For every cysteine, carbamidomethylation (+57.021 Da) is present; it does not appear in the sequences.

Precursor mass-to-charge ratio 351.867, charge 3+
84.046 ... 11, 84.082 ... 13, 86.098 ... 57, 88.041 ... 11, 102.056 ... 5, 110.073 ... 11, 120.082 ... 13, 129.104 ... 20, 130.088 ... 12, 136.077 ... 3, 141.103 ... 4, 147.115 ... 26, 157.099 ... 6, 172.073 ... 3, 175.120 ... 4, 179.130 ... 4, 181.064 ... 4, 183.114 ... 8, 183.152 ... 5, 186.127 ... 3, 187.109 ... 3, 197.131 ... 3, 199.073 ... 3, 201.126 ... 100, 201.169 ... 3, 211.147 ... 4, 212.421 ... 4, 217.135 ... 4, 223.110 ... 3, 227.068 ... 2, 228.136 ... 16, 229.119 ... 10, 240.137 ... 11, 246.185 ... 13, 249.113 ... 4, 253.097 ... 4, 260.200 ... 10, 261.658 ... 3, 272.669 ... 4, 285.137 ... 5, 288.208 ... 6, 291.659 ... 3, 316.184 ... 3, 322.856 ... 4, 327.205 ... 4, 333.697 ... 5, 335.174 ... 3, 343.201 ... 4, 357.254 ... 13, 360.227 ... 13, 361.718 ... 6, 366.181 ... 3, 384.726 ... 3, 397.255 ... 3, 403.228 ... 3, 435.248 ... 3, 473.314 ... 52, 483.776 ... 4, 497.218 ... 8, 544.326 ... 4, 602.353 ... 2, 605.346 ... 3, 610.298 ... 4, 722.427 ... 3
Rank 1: SPFHDIPLK, 0.99
PTMs: none
Matched intensity: 38%
Protein: Inorganic pyrophosphatase 2, mitochondrial (PPA2, Q9H2U2)
Location: 61-69
Neutral mass: 1052.579 Da
Specificity: one end was not made by the enzyme
Order not shown by the fragments: H4-I6
Labelled peaks: 84.082 imm K-NH3, 86.098 imm L/I, 88.041 imm D, 110.073 imm H, 120.082 imm F, 129.104 y1-H2O+, 130.088 y1-NH3+, 147.115 y1+, 157.099 a2+, 179.130 y3++, 260.200 y2+, 322.856 y8+++, 357.254 y3+, 361.718 y6++, 366.181 internal HDI, 435.248 y7++, 483.776 y8++, 497.218 internal PFHD, 722.427 y6+

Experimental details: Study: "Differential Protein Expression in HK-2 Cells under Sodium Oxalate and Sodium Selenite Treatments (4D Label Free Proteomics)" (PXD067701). In terms of species, the sample is from Homo sapiens. Recorded for this sample: strain: HK-2; material: cells; treatment: sodium oxalate. For digestion, trypsin was used. How were the spectra acquired? On Q Exactive, using HCD.